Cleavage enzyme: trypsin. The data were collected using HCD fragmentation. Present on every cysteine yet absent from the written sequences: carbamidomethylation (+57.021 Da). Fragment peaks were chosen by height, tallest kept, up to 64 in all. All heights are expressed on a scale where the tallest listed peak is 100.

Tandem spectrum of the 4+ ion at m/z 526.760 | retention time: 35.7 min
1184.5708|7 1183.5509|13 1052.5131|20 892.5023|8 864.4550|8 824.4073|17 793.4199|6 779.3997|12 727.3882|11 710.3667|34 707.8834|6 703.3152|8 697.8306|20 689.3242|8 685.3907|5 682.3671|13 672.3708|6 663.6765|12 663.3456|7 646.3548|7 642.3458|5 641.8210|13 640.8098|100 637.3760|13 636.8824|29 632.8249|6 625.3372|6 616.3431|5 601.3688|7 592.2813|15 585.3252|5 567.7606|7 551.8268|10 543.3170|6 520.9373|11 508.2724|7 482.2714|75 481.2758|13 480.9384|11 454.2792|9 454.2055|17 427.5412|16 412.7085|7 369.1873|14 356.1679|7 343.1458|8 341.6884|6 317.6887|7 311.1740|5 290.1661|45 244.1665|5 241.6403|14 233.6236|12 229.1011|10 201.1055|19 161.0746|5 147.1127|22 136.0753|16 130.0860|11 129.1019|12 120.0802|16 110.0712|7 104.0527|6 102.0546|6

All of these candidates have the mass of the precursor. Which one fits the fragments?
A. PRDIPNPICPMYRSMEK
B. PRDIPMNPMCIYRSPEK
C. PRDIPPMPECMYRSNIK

B
How many b and y ions does each candidate match? 5 for A, 16 for B and 5 for C.

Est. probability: 0.99
Ions assigned: 640.8098 -> y10(2+), 482.2714 -> b4, 290.1661 -> b5(2+), 710.3667 -> b6, 147.1127 -> y1, 1052.5131 -> b9, 697.8306 -> y11(2+), 201.1055 -> int. PM-28, 824.4073 -> b7, 136.0753 -> imm. Y, 427.5412 -> y10(3+), 592.2813 -> y9(2+), 369.1873 -> b3, 241.6403 -> b4(2+), 1183.5509 -> y9, 682.3671 -> a6, 129.1019 -> y1-18, 779.3997 -> y6, 130.0860 -> y1-17, 229.1011 -> int. PM, 454.2792 -> a4, 343.1458 -> int. PMN, 689.3242 -> y11-17(2+), 412.7085 -> b7(2+), 104.0527 -> imm. M, 102.0546 -> imm. E, 616.3431 -> y5